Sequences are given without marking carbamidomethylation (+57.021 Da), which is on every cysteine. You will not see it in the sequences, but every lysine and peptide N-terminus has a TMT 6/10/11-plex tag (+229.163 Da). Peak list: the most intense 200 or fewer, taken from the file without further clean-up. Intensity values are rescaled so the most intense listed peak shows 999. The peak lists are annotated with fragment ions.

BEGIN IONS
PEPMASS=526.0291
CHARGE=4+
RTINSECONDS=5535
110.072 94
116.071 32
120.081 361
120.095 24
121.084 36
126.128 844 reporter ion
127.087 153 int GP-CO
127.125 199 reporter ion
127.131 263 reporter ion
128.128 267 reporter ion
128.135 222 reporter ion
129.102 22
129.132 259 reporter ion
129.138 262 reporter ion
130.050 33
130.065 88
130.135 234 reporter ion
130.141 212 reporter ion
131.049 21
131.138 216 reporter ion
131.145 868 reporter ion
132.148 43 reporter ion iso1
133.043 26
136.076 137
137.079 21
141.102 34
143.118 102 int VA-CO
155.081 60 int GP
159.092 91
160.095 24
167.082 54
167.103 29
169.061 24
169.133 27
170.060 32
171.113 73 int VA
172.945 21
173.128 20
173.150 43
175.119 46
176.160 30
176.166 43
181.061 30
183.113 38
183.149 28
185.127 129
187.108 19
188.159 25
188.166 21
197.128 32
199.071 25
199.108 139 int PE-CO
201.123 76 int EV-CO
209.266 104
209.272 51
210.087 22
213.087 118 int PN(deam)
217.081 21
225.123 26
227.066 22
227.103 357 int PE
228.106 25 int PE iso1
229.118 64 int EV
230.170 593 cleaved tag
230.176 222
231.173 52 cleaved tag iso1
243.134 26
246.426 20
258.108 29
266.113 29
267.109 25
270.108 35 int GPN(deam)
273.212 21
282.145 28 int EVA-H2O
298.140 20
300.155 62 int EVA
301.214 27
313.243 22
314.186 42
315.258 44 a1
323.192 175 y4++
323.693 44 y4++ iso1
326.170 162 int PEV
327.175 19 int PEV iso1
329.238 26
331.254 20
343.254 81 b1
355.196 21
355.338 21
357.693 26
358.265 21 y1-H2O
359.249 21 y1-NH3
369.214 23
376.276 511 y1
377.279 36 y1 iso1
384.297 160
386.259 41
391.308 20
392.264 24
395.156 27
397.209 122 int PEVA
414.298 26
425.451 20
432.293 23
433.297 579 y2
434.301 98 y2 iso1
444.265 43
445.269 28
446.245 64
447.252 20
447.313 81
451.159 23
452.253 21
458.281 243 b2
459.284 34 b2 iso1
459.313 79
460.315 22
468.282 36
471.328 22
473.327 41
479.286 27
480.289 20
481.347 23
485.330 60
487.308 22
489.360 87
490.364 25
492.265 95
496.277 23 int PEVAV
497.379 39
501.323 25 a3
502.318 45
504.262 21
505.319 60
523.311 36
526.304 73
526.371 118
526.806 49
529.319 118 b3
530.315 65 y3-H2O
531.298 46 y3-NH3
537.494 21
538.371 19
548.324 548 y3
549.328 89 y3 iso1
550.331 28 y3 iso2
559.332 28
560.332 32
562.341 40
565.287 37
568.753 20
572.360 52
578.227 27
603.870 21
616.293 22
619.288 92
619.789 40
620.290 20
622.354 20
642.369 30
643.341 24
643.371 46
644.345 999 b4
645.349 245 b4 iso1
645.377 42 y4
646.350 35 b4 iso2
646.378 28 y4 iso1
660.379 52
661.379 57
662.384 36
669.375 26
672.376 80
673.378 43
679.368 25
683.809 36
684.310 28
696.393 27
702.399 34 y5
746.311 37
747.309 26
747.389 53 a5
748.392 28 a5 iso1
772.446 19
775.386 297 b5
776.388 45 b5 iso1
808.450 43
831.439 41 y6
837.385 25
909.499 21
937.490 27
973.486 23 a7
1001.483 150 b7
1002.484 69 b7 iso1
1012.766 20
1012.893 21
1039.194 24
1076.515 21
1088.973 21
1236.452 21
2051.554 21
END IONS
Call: LDADMPEVAVEGPN(deam)GK
Estimated confidence: 0.99
Theoretical neutral mass: 2100.0815 Da
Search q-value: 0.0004
Source protein: Neuroblast differentiation-associated protein AHNAK (AHNAK, Q09666)
Protein positions: 2353-2368
Neutral mass: 2100.087 Da

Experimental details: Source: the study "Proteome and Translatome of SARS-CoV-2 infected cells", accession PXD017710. This sample is of Homo sapiens origin. Sample details: run type: fraction series; material: cells; fraction: 3. Protease for the digest: trypsin. MS/MS on Q Exactive HF, fragmentation by HCD.